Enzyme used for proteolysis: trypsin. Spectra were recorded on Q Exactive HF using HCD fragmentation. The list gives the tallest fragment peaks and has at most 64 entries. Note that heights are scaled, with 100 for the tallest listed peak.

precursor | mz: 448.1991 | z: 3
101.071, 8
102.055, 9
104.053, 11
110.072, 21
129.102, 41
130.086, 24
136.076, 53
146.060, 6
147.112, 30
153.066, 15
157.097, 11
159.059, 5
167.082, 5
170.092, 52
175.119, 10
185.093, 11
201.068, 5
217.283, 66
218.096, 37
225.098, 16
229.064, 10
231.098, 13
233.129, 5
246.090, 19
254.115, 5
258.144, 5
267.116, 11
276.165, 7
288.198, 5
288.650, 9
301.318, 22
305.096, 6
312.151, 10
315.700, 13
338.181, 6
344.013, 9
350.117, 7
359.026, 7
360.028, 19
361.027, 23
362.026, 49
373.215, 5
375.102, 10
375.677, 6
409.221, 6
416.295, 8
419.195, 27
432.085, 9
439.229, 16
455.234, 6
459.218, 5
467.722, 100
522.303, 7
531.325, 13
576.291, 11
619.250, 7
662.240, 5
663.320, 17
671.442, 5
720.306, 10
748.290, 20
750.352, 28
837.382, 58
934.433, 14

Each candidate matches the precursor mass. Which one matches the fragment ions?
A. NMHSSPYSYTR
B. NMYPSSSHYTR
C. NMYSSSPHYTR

Chosen: B (NMYPSSSHYTR). Series b and y, matched ions: 4 for A, 13 for B and 8 for C.

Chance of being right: 99%
What each peak is: 467.722 y8^2+; 837.382 y7; 136.076 Y immonium; 218.096 a2; 750.352 y6; 419.195 y7^2+; 110.072 H immonium; 246.090 b2; 663.320 y5; 439.229 y3; 225.098 internal SH; 934.433 y8; 104.053 M immonium; 185.093 internal PS; 576.291 y4; 157.097 internal PS-CO; 312.151 y8^3+; 175.119 y1; 229.064 b2-NH3; 288.650 y4^2+; 276.165 y2; 375.677 y6^2+; 167.082 internal PS-H2O